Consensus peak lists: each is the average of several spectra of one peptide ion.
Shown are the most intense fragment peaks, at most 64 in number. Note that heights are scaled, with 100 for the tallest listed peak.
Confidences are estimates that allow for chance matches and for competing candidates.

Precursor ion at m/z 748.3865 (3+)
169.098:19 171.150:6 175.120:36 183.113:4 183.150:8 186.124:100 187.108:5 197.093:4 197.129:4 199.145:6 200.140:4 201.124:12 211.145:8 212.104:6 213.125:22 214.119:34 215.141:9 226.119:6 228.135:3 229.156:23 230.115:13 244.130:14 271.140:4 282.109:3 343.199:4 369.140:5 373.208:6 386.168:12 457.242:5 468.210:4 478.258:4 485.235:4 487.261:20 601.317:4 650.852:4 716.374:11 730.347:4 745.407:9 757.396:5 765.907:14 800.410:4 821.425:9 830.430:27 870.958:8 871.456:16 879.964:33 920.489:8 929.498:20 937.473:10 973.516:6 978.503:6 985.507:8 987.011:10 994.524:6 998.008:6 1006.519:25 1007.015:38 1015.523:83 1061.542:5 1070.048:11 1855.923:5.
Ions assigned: y1 +R = 175.12, y5 = 745.41, y5^2 = 373.21, y7 +ID = 973.52, y7^2 = 487.26, y9^2 +LD = 601.32, y10^2 +V = 650.85, y11^2 +M = 716.37, y12^2 +V = 765.91, y13^2 +E = 830.43, y14^2 +V = 879.96, y15^2 +V = 929.50, y16^2 +D = 987.01, y17^2 +G = 1015.52, b2 +NV = 214.12, b3 +G = 271.14, b4 +D = 386.17, b5 +V = 485.24, y7-H2O^2 = 478.26, y12-NH3^2 = 757.40, y13-H2O^2 = 821.43, y14-H2O^2 = 870.96, y14-NH3^2 = 871.46, y15-H2O^2 = 920.49, y16-NH3^2 = 978.50, y17-H2O^2 = 1006.52, y17-NH3^2 = 1007.02, b2-NH3 = 197.09, b4-NH3 = 369.14, b5-NH3 = 468.21, a2 = 186.12, a5 = 457.24, internal VV-CO = 171.15, internal VV = 199.15
Peptide call: NVGDVVEVMVLDIDEERRR, probability 0.99
Molecular formula: C93H159N29O33S
Monoisotopic mass: 2242.1376 Da
Bond coverage: 12 of 18
Species: Escherichia coli
Order not fixed by the main ion series: N1-V2, L11-D12, I13-D14, E15-R18

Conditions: The sample was obtained from Escherichia coli. Acquired with HCD fragmentation.